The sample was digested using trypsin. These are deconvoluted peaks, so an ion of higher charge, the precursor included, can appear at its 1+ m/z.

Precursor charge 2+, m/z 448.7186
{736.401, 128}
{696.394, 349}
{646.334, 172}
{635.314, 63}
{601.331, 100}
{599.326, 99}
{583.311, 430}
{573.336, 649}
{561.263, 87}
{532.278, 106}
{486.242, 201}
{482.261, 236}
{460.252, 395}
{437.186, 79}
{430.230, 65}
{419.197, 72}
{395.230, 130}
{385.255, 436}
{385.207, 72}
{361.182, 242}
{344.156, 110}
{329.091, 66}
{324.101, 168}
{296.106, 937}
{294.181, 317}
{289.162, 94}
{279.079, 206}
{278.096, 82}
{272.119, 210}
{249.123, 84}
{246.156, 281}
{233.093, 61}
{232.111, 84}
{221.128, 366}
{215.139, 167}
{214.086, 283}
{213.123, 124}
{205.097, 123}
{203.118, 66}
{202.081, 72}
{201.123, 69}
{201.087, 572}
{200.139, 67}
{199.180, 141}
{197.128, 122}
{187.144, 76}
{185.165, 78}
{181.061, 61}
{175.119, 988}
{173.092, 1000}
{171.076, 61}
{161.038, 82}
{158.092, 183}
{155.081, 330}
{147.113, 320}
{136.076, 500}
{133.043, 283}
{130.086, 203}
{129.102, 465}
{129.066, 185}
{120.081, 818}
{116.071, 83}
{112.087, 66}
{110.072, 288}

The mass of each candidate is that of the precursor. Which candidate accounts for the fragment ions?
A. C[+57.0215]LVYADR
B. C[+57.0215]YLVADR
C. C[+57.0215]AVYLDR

C[+57.0215]YLVADR, candidate B.

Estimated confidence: 98%
Annotated peaks:
175.119  y1+ +R
361.182  y3+ +AD
460.252  y4+ +V
573.336  y5+ +L
736.401  y6+ +Y
324.101  b2+ +C[+57.0215]Y
437.186  b3+ +L
158.092  y1-NH3+
344.156  y3-NH3+
133.043  a1+
296.106  a2+
112.087  Imm-R-NH3
136.076  Imm-Y